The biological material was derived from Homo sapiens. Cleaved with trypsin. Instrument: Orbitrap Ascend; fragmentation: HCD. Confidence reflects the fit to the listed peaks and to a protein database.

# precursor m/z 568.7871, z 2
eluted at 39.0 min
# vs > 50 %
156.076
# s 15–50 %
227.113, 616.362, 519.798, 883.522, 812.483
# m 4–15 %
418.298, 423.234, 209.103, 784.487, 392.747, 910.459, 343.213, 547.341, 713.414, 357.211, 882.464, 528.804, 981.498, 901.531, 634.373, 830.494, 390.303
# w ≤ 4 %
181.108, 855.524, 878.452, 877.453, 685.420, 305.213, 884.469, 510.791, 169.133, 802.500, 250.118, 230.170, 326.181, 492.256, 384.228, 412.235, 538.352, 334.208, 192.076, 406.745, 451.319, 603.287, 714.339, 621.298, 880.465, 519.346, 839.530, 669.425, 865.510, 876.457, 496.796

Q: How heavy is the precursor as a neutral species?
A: 1135.560 Da = 2 × (m/z − 1.00728).

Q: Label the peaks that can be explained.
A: 156.076 is y1+, 227.113 is y2+, 326.181 is y3+, 423.234 is y4+, 418.298 is b1+, 547.341 is b2+, 714.339 is b3+, 910.459 is b5+, 981.498 is b6+, 209.103 is y2-H2O+, 492.256 is y5-H3PO4+, 621.298 is y6-H3PO4+, 616.362 is b3-H3PO4+, 713.414 is b4-H3PO4+, 812.483 is b5-H3PO4+, 883.522 is b6-H3PO4+, 390.303 is a1+, 519.346 is a2+, 882.464 is a5+, 519.798 is p-H3PO4++, 305.213 is tag ion

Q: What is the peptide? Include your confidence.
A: [+304.2071]-LES[+79.9663]PVAH [firm]